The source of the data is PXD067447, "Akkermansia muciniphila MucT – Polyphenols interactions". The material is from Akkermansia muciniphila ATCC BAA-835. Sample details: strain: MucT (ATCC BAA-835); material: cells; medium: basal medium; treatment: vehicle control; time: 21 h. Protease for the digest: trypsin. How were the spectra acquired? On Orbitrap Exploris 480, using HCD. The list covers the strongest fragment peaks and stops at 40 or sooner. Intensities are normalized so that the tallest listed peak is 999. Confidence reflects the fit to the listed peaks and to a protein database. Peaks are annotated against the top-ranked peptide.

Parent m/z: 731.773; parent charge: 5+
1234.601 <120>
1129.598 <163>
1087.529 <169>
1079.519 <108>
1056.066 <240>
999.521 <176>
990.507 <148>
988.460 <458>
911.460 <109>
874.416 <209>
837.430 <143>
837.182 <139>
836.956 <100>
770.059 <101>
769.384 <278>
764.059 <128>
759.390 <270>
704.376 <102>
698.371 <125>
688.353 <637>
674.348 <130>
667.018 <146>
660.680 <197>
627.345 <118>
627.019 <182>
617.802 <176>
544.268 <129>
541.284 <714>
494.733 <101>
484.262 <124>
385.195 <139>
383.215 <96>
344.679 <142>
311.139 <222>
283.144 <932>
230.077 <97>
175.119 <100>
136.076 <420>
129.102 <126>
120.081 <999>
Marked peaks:
y(1) +R: 175.12
y(3) +AH: 383.22
y(4) +T: 484.26
y(5) +G: 541.28
y(6) +F: 688.35
y(6)++: 344.68
y(7) +A: 759.39
y(8) +D: 874.42
y(9) +N: 988.46
y(9)++: 494.73
y(10) +V: 1087.53
y(10)++: 544.27
y(11) +F: 1234.60
y(11)++: 617.80
y(12)++ +L: 674.35
b(2) +FY: 311.14
b(9): 1079.52
b(21)+++: 770.06
a(2): 283.14
int ND: 230.08
imm F: 120.08
imm Y: 136.08
Matches:
1. FYPGEKKNDPEFAKSLLGNATLFVNDAFGTAHR (0.90)
Theoretical neutral mass: 3653.8267 Da | Share of listed intensity explained: 70% | Protein's organism: Akkermansia muciniphila | Order not fixed by the main ion series: F1-Y2, P3-D9, P10-T21, A31-H32